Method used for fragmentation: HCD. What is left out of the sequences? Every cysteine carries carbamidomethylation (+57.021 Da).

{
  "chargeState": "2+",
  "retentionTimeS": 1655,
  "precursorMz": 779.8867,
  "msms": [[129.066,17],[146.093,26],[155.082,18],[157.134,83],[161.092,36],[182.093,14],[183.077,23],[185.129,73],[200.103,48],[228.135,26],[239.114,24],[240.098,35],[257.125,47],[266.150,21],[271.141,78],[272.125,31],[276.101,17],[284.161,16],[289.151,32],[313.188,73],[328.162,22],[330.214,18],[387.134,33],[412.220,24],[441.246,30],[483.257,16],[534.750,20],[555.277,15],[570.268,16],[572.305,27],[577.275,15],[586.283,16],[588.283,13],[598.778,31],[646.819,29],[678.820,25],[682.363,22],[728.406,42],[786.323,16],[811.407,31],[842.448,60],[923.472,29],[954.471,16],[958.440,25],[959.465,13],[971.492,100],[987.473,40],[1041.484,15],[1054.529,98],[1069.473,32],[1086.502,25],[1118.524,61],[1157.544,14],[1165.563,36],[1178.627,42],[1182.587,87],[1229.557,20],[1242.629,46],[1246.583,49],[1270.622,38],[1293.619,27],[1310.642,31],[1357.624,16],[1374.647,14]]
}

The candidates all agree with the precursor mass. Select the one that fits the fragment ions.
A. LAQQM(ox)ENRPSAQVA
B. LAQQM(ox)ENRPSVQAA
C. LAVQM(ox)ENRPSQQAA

Option B. Matched ions (b and y): 13 for A, 16 for B and 5 for C.

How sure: secure
Peaks accounted for: y2 161.092, y3 289.151, y6 572.305, y7 728.406, y8 842.448, y9 971.492, y10 1118.524, y11 1246.583, y12 1374.647, b2 185.129, b3 313.188, b4 441.246, b5 588.283, b8 987.473, b10 2+ 586.283, b11 1270.622, y3-H2O 271.141, y3-NH3 272.125, y6-NH3 555.277, y9-NH3 954.471, y10-CH4SO 1054.529, y11-CH4SO 1182.587, y11-NH3 1229.557, y12-CH4SO 1310.642, y12-NH3 1357.624, y12-H2O 2+ 678.820, b5-H2O 570.268, b8-CH4SO 923.472, b10-H2O 2+ 577.275, a2 157.134, a11 1242.629, AQ internal 200.103, VQ internal 228.135, QQ internal 257.125, PSV-H2O internal 266.150, QM(ox) internal 276.101, PSV internal 284.161, AQQ internal 328.162, PSVQ internal 412.220, PSVQA internal 483.257